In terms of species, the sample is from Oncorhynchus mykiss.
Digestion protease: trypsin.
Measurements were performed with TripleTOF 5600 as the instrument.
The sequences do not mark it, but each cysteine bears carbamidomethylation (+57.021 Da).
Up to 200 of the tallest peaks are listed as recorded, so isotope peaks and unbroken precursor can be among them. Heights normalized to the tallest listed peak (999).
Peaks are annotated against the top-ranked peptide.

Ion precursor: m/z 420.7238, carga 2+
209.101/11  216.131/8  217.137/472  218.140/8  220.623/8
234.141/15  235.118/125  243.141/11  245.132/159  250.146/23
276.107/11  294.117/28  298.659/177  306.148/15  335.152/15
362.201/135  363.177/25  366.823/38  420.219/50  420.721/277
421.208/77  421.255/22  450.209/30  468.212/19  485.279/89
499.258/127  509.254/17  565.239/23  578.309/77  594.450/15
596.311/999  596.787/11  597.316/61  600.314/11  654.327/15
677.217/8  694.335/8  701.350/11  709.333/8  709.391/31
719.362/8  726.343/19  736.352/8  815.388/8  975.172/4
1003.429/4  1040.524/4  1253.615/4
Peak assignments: 234.14: y2 +SK; 362.20: y4 +AG; 499.26: y5 +H; 596.31: y6 +P; 298.66: y6^2+; 709.39: y7 +L; 245.13: b2 +ML; 694.34: b7; 216.13: y2-18; 578.31: y6-18; 217.14: a2; 420.72: precursor^2+; 209.10: int HA; 235.12: int PH; 363.18: int PHAG; 450.21: int PHAGS; 218.14: a2 isotope; 597.32: y6 isotope
First choice: MLPHAGSK (99%)
Mods: none; Chemical formula: C36H61N11O10S; Monoisotopic mass: 839.4324 Da; Share of listed intensity explained: 82%; Backbone bonds with an ion: 6 of 7; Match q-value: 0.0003